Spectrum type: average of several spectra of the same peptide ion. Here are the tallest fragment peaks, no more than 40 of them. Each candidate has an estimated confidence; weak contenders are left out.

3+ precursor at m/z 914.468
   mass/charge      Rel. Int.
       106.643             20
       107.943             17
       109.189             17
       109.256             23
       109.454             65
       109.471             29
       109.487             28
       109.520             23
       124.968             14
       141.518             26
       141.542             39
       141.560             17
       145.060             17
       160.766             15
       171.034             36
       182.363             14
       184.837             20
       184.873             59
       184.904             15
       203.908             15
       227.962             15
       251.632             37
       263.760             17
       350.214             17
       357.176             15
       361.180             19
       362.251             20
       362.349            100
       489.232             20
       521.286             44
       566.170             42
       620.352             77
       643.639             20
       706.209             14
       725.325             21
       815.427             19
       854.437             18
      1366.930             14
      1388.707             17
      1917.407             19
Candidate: (+304.21)-SEVFSTAADGQTSVEINVLQGER
Estimated confidence: 0.90
Other candidates: none
Calculated mass: 2740.3822 Da
Matched peaks: 361.18: y3, 489.23: y4, 521.29: b2, 620.35: b3, 815.43: y7, 854.44: b5

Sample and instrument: The sample material stems from Arabidopsis thaliana. Fragmentation mode: HCD.